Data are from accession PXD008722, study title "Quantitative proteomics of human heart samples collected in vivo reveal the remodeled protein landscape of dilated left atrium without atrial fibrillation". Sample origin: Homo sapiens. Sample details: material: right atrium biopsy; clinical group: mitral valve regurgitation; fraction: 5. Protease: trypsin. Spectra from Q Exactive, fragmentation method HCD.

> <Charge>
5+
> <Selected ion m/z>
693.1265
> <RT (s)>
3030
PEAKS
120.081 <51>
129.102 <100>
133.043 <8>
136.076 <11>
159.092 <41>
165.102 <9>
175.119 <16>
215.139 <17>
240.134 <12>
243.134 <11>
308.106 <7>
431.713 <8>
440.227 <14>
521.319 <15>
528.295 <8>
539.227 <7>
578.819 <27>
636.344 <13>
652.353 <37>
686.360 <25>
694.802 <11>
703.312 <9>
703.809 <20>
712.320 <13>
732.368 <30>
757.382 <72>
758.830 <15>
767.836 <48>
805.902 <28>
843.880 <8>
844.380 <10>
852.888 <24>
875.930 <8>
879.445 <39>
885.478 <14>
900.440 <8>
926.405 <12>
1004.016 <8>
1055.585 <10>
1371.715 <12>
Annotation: 175.119 [y1 +R], 757.382 [y6], 885.478 [y7 +K], 1055.585 [y9 +GL], 528.295 [y9^2], 578.819 [y10^2 +T], 652.353 [y11^2 +F], 732.368 [y12^2 +C(cam)], 805.902 [y13^2 +F], 539.227 [b9^2], 703.809 [b12^2 +ITD], 767.836 [b13^2 +Q], 852.888 [b15^2 +IG], 926.405 [b16^2 +M(ox)], 694.802 [b12-H2O^2], 758.830 [b13-H2O^2], 843.880 [b15-H2O^2], 844.380 [b15-NH3^2], 215.139 [internal-IT], 308.106 [internal-FC(cam)], 120.081 [F immonium], 133.043 [C(cam) immonium], 159.092 [W immonium]
Possible peptides:
1. EGSTHNWQHITDQIGM(ox)FC(cam)FTGLKPEQVER: 0.90
Mods: oxidation on M16 and carbamidomethylation on C18 | Calculated mass: 3460.5929 Da | Precursor mass error: +0.9 ppm